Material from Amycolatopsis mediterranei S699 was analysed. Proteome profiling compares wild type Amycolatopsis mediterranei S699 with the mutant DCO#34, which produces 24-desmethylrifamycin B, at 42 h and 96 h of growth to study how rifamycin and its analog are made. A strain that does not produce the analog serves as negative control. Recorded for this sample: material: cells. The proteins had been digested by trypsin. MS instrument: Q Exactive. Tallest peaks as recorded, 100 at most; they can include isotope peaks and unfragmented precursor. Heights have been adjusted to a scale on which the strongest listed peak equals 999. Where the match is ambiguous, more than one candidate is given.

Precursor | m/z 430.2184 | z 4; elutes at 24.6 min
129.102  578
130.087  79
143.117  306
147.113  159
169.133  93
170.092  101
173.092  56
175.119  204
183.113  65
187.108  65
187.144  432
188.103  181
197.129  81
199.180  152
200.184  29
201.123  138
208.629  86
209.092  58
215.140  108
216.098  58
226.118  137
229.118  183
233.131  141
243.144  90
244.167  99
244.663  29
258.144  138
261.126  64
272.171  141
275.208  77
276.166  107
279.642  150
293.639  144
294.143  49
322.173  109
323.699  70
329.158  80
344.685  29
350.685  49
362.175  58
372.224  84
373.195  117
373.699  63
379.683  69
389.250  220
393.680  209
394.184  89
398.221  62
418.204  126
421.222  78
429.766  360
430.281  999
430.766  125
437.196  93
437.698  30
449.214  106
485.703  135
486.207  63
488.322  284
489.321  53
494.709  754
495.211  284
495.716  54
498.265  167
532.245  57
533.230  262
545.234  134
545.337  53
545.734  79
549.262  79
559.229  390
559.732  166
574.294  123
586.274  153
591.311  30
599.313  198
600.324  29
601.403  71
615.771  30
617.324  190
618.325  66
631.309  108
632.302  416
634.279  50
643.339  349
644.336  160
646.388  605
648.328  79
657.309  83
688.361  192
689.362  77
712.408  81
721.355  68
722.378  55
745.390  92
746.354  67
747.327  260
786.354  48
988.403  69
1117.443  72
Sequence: REYHAESDELVNKK, probability 99%
PTMs: none
Molecular formula: C73H116N22O26
Monoisotopic mass: 1716.8431 Da
Bonds covered: 11 of 13
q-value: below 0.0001
Protein: Triosephosphate isomerase (tpiA, A0A9R0U818)
Position in protein: 104-117
Neutral mass: 1716.844 Da
What each peak is: 129.102 is y1-H2O; 130.087 is y1-NH3; 147.113 is y1; 244.663 is y4++; 275.208 is y2; 293.639 is b4++; 294.143 is b4++ isotope; 329.158 is b5++; 372.224 is y3-NH3; 389.250 is y3; 393.680 is b6++; 394.184 is b6++ isotope; 421.222 is a3; 437.196 is b7++; 437.698 is b7++ isotope; 449.214 is b3; 485.703 is b8-H2O++; 486.207 is b8-H2O++ isotope; 488.322 is y4; 489.321 is y4 isotope; 494.709 is b8++; 495.211 is b8++ isotope; 495.716 is b8++ 2nd isotope; 559.229 is b9++; 559.732 is b9++ isotope; 586.274 is b4; 601.403 is y5; 615.771 is b10++; 657.309 is b5; 786.354 is b6; 988.403 is b8; 1117.443 is b9